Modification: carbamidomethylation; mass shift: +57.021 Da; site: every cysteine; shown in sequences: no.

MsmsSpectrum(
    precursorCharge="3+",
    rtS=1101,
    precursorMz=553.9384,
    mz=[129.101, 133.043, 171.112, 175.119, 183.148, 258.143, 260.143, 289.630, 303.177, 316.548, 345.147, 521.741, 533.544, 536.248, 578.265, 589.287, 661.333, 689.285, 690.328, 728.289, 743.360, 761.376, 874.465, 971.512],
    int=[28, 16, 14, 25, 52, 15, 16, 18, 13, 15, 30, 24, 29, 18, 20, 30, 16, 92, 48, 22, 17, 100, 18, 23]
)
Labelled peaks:
  589.287 y_5
  690.328 y_6
  761.376 y_7
  874.465 y_8
  971.512 y_9
  689.285 b_7
  129.101 y_1-H2O
  258.143 y_2-NH3
  743.360 y_7-H2O
Peptide candidates:
1) APSAM[Oxidation]SQPIATAENQK (90%)
Modifications: oxidation on M5; Formula: C68H114N20O26S; Calculated monoisotopic mass: 1658.7934 Da; Precursor mass error: -0.0 ppm; Matched intensity: 53%; Order not fixed by the main ion series: A1-Q7, A12-K16

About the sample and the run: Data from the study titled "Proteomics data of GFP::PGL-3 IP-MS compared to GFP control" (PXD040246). Origin (species): Caenorhabditis elegans. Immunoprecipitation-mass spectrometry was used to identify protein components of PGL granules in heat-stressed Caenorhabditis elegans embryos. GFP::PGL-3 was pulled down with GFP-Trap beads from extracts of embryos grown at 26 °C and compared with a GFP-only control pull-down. Recorded for this sample: material: embryos; treatment: heat stress (26 °C); extract: GFP-Trap immunoprecipitation. Digestion: trypsin. The fragmentation method was HCD, and the measurements were made on Orbitrap Exploris 480.